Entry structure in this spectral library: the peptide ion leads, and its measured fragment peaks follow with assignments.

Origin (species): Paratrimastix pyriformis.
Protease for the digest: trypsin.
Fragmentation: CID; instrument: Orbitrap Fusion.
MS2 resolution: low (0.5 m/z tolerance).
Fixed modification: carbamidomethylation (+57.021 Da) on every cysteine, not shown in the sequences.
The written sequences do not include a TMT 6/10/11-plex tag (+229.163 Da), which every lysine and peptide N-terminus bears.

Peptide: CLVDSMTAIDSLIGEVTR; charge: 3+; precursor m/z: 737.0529
276.2 [8] y2
298.2 [3]
375.2 [8] y3
486.3 [3]
504.2 [31] y4
505.1 [4] y4 isotope
509.7 [9]
542.5 [2]
544.1 [3]
545.2 [39]
546.0 [5]
551.8 [5] y10(2+)
554.2 [12]
554.8 [4]
561.3 [84] y5
562.1 [7] y5 isotope
599.3 [3]
602.1 [5]
610.8 [32] b9(2+)
611.8 [4]
668.2 [3]
674.4 [50] y6
675.4 [6] y6 isotope
696.2 [3]
702.8 [10] b11-H2O(2+)
703.6 [3]
710.6 [2]
711.9 [25] b11(2+)
719.0 [4]
720.3 [16]
725.0 [13]
725.7 [4]
728.2 [4]
750.2 [4]
754.3 [3]
759.1 [34]
759.7 [32] b12-H2O(2+)
760.5 [3]
768.3 [29] b12(2+)
769.1 [2]
786.1 [2]
787.5 [7] y7
815.7 [4]
825.0 [100] b13(2+)
844.2 [3]
853.6 [39] b14(2+)
854.6 [4]
858.4 [3]
874.5 [9] y8
875.5 [3] y8 isotope
917.8 [12] b15(2+)
935.5 [5] b6
967.5 [33] b16(2+)
971.7 [3]
989.6 [17] y9
990.8 [3] y9 isotope
1018.2 [22] b17(2+)
1019.4 [3]
1036.6 [4] b7
1102.7 [4] y10
1107.7 [12] b8
1220.7 [7] b9
1336.3 [2]
1405.0 [4]
Conf.: firm

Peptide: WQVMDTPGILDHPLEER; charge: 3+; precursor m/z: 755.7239
304.2 [28] y2
381.8 [7]
390.9 [16] y6(2+)
416.2 [6] b1
448.4 [5] y7(2+)
487.0 [7]
496.1 [22]
504.8 [6] y8(2+)
544.3 [12] b2
561.4 [10] y9(2+)
564.0 [8]
572.9 [9] b8(2+)
615.3 [5] a3
629.5 [14] b9(2+) or y11-H2O(2+)
638.2 [28] y11(2+)
638.9 [45]
643.3 [100] y5 or b3
644.5 [40]
673.7 [7]
674.4 [5]
680.0 [10] y12-H2O(2+)
689.1 [82] y12(2+)
735.1 [10]
738.1 [7]
738.8 [8]
741.4 [10]
743.9 [10]
747.4 [7]
750.0 [5] precursor-H2O(3+)
774.3 [14] b4
775.5 [5] b4 isotope
780.4 [44] y6
781.5 [17] y6 isotope
797.8 [8]
798.4 [11]
811.7 [15] y14(2+) or b12(2+)
812.3 [31]
860.9 [6]
889.5 [63] b5
890.6 [38] b5 isotope
895.4 [32] y7
896.4 [22] y7 isotope
917.0 [6]
917.8 [9]
946.4 [6]
972.4 [10] b6-H2O or b15-H2O(2+)
973.2 [17]
982.0 [91] b15(2+)
990.5 [60] b6
991.6 [42] b6 isotope
1008.5 [28] y8
1009.6 [26]
1046.5 [23] b16(2+)
1055.5 [7]
1144.6 [18] b8
1145.6 [18]
1178.7 [9] y10
1179.6 [6] y10 isotope
1257.7 [9] b9
1258.9 [12]
1275.7 [11] y11
1276.7 [11]
1485.8 [11] b11
1486.7 [13]
Conf.: firm

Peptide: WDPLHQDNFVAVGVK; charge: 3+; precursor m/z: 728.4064
230.2 [2]
376.3 [17] y1
377.3 [3] y1 isotope
440.1 [3]
448.4 [2]
475.3 [12] y2
476.4 [5] y2 isotope
503.8 [6] b6(2+)
504.4 [3]
529.9 [1]
531.3 [38] b2
532.3 [69] y3
533.3 [17] y3 isotope
534.2 [2]
561.5 [13] b7(2+)
604.5 [3]
609.5 [2]
618.6 [25] b8(2+)
631.4 [29] y4
632.5 [10] y4 isotope
644.5 [1]
669.5 [3]
678.1 [23]
683.3 [7]
692.1 [89] b9(2+)
702.5 [46] y5
703.6 [21] y5 isotope
712.3 [2]
713.6 [3]
717.2 [6]
719.1 [4]
722.0 [2] y11(2+)
733.2 [2]
741.7 [55] b10(2+)
768.6 [11]
777.1 [87] b11(2+)
778.3 [3]
779.0 [2]
801.5 [18] y6
802.6 [8] y6 isotope
803.5 [1]
812.7 [8]
818.4 [11]
827.0 [100] y13(2+)
846.7 [2]
852.3 [2]
855.3 [31] b13(2+)
878.4 [6] b5
879.5 [5] b5 isotope
891.0 [3]
904.8 [16] b14(2+)
948.6 [4] y7
949.8 [2] y7 isotope
951.4 [2]
952.4 [2]
1006.5 [1]
1013.8 [1]
1014.7 [1]
1062.7 [3] y8
1063.7 [3]
1121.6 [1] b7
1122.8 [2]
1177.7 [2] y9
1178.7 [3]
Conf.: firm

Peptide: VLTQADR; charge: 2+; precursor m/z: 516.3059
158.1 [8] y1-NH3
175.2 [44] y1
230.2 [26]
248.2 [6]
273.2 [7] y2-NH3
301.2 [9] a1
322.2 [8]
329.3 [18] b1
344.1 [4] y3-NH3
411.3 [3]
416.3 [3]
430.3 [3]
442.4 [16] b2
446.8 [3]
463.2 [3]
472.2 [5] y4-NH3
480.8 [4]
483.3 [4]
484.2 [8]
485.1 [7]
486.0 [6]
487.1 [4]
488.1 [6]
489.3 [7] y4
490.4 [9]
494.2 [16]
495.5 [22]
498.4 [8]
499.8 [17]
500.6 [7]
501.8 [7]
502.9 [5]
503.7 [5]
504.6 [4]
505.4 [3]
507.3 [42] precursor-H2O(2+)
508.0 [10]
509.6 [4]
510.4 [11]
525.5 [4] b3-H2O
543.4 [12] b3
560.3 [8]
590.3 [13] y5
605.4 [4]
613.7 [16]
615.3 [4]
650.9 [5]
653.4 [4] b4-H2O
659.8 [4]
671.3 [19] b4
687.3 [5]
697.2 [4]
703.3 [33] y6
729.5 [4]
742.4 [17] b5
802.4 [12]
857.5 [100] b6
858.6 [6] b6 isotope
859.4 [3]
873.4 [20]
874.5 [27]
875.5 [8]
876.5 [8]
877.6 [12]
Conf.: firm